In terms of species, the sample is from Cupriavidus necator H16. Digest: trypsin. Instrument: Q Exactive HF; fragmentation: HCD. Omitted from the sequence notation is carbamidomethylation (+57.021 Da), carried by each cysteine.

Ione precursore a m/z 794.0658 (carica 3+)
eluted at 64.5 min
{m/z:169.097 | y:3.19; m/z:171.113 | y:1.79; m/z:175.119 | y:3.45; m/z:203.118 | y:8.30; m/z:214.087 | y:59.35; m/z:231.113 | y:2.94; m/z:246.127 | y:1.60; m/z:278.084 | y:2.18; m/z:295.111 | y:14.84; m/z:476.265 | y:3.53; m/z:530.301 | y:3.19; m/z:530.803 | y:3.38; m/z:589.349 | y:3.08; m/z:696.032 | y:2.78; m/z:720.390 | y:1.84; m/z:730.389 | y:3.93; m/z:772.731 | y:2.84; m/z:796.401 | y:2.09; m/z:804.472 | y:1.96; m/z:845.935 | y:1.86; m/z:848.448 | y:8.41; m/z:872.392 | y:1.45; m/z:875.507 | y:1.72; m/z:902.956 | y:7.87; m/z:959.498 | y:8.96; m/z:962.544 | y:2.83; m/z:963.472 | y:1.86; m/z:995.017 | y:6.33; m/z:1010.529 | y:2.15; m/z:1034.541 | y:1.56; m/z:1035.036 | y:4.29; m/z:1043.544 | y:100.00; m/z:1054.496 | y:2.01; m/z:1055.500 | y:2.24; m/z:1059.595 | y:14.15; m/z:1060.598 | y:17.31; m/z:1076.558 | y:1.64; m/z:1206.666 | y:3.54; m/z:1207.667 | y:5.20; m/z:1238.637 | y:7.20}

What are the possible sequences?
#1 FM(ox)PALNVTREEIDQMIGMLR - 0.99

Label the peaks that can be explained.
175.119 [y1]; 476.265 [y4]; 589.349 [y5]; 720.390 [y6]; 848.448 [y7]; 963.472 [y8]; 1076.558 [y9]; 796.401 [y13 2+]; 845.935 [y14 2+]; 902.956 [y15 2+]; 959.498 [y16 2+]; 995.017 [y17 2+]; 1043.544 [y18 2+]; 696.032 [y18 3+]; 295.111 [b2]; 1034.541 [y18-H2O 2+]; 1035.036 [y18-NH3 2+]; 231.113 [b2-CH4SO]; 772.731 [precursor-CH4SO 3+]; 169.097 [internal PA]; 171.113 [internal IG]